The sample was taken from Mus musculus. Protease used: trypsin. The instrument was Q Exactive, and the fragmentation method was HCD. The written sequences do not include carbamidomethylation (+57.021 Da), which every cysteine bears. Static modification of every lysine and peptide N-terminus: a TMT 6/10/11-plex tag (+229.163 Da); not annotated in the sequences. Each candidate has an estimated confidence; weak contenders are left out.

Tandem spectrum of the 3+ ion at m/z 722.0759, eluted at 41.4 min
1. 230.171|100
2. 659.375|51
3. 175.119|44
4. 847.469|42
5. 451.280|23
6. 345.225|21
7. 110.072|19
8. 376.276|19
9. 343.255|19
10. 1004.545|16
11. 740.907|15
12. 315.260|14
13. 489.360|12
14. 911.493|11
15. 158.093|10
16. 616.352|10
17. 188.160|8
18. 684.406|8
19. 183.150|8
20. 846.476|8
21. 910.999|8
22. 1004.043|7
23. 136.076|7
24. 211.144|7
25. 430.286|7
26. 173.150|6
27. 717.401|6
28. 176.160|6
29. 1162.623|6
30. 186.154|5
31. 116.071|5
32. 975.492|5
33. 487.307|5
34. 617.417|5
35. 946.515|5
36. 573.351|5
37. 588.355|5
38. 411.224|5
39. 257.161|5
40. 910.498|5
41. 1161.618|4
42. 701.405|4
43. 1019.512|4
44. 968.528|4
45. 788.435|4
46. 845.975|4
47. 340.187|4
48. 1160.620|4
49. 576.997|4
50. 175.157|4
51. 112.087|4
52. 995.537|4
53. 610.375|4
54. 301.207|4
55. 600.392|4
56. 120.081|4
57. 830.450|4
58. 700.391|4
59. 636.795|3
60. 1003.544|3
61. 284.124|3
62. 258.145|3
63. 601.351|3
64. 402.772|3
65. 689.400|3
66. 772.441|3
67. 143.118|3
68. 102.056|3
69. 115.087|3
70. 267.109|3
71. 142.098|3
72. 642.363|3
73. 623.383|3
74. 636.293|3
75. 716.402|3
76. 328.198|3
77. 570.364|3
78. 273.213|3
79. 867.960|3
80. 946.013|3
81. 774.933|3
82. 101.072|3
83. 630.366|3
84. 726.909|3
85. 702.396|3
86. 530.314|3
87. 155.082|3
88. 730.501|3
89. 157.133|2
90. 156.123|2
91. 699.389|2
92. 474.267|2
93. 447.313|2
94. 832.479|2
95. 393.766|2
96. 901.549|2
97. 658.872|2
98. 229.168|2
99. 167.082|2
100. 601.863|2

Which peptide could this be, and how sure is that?
LSGETAKGDYPLEAVR
How sure: very strong
Other contenders: none

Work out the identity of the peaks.
102.056 is immonium E | 112.087 is immonium R-17 | 136.076 is immonium Y | 158.093 is y1-17 | 175.119 is y1 | 183.150 is internal-PL-28 | 211.144 is internal-PL | 230.171 is whole tag | 257.161 is y2-17 | 315.260 is a1 | 328.198 is y3-17 | 340.187 is internal-PLE | 343.255 is b1 | 345.225 is y3 | 411.224 is internal-PLEA | 430.286 is b2 | 474.267 is y4 | 487.307 is b3 | 530.314 is internal-KGD | 573.351 is b7^2+ | 588.355 is a4 | 601.351 is internal-AKGD | 601.863 is b8^2+ | 616.352 is b4 | 659.375 is b9^2+ | 684.406 is y6 | 689.400 is a5 | 699.389 is b5-18 | 716.402 is precursor-17^3+ | 717.401 is b5 | 740.907 is b10^2+ | 774.933 is y12^2+ | 788.435 is b6 | 830.450 is y7-17 | 845.975 is b12^2+ | 846.476 is b12^2+ iso1 | 847.469 is y7 | 867.960 is y14^2+ | 910.498 is b13^2+ | 910.999 is b13^2+ iso1 | 911.493 is b13^2+ iso2 | 946.013 is b14^2+ | 946.515 is b14^2+ iso1 | 1019.512 is y9

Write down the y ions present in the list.
y1, y3, y4, y6, y7, y9, y12 and y14.